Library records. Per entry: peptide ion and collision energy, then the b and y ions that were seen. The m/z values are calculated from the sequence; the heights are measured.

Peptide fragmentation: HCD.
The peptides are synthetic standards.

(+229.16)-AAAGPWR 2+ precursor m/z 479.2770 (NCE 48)
175.119	999	y1
301.207	240	b1
361.198	10	y2
372.244	330	b2
443.282	330	b3
458.251	30	y3
500.303	819	b4
586.310	40	y5
597.356	20	b5
657.347	40	y6

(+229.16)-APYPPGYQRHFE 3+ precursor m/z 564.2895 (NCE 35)
295.129	50	y2
301.207	280	b1
398.260	100	b2
432.188	20	y3
440.209	10	y6++
517.246	90	y8++
561.323	999	b3
565.773	240	y9++
588.289	30	y4
630.340	50	b9++
698.870	80	b10++
716.347	40	y5
812.450	30	b6
879.411	30	y6
936.432	140	y7
1033.485	390	y8
1130.538	30	y9

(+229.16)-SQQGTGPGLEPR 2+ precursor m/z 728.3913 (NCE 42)
175.119	250	y1
272.172	999	y2
317.202	170	b1
401.214	20	y3
445.261	130	b2
573.319	90	b3
630.341	60	b4
668.373	40	y6
725.394	50	y7
731.389	80	b5
788.410	110	b6
826.442	10	y8
883.463	40	y9
885.463	10	b7
942.484	80	b8
1011.522	20	y10
1055.568	30	b9
1139.580	20	y11
1184.611	30	b10

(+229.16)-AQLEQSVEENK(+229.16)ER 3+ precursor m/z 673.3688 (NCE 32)
175.119	790	y1
301.207	349	b1
304.162	70	y2
331.213	46	y3++
388.235	790	y4++
429.266	372	b2
452.756	837	y5++
517.277	116	y6++
542.350	349	b3
566.812	116	y7++
610.328	163	y8++
671.393	604	b4
674.357	651	y9++
738.878	256	y10++
775.462	93	y4
795.420	256	y11++
799.451	232	b5
857.972	139	b11++
859.450	441	y12++
886.483	279	b6
904.505	93	y5
922.494	999	b12++
985.552	116	b7
1033.548	163	y6
1114.594	232	b8
1219.648	93	y8
1243.637	139	b9
1347.707	46	y9
1476.749	23	y10

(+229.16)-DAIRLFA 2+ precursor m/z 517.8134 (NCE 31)
237.123	416	y2
343.213	874	b4++
345.197	402	b1
399.755	236	b5++
416.234	361	b2
473.290	638	b6++
506.309	55	y4
529.318	416	b3
619.393	166	y5
690.430	999	y6

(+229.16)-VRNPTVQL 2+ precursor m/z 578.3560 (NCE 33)
132.102	40	y1
260.160	160	y2
329.239	40	b1
348.721	20	b4++
359.229	20	y3
399.245	260	b5++
448.779	350	b6++
485.340	40	b2
512.809	999	b7++
557.329	110	y5
599.383	100	b3
797.483	60	b5
827.473	30	y7
896.552	140	b6
1024.610	20	b7

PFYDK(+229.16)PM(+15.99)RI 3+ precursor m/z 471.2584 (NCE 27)
132.102	40	y1
245.128	260	b2
266.649	30	y4++
440.742	170	b5++
445.278	220	y5++
502.792	210	y6++
523.219	60	b4
532.291	140	y4
584.323	999	y7++
657.858	719	y8++

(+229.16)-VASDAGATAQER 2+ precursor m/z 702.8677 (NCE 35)
175.119	440	y1
329.239	579	b1
400.276	220	b2
487.308	90	b3
602.335	789	b4
673.372	170	b5
730.393	190	b6
732.363	110	y7
801.430	270	b7
803.401	999	y8
902.478	120	b8
918.428	90	y9
973.515	120	b9
1005.460	200	y10
1076.497	500	y11
1101.574	100	b10
1230.616	80	b11